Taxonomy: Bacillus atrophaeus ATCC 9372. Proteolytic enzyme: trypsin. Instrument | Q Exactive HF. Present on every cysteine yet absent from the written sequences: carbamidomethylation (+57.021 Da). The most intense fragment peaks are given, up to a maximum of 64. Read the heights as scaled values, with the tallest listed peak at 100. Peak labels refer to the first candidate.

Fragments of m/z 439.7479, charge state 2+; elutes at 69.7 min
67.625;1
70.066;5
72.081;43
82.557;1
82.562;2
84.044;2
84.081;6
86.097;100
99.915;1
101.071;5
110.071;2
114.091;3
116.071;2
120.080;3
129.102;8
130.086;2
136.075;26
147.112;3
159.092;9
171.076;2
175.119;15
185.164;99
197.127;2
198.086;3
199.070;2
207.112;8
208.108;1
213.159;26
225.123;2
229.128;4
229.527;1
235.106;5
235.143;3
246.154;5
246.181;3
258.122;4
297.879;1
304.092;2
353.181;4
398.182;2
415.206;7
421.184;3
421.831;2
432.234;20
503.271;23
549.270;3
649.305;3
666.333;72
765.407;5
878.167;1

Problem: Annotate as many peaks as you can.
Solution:
mz,ion
175.119,y1
246.154,y2
432.234,y3
503.271,y4
666.333,y5
765.407,y6
213.159,b2
229.128,y2-NH3
415.206,y3-NH3
649.305,y5-NH3
185.164,a2
207.112,int. YA-CO
235.106,int. YA
258.122,int. AW
421.184,int. YAW
72.081,Imm-V
86.097,Imm-L/I
136.075,Imm-Y
159.092,Imm-W

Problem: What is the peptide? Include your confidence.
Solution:
1. LVYAWAR, probability 99%

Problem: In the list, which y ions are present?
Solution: y1, y2, y3, y4, y5 and y6.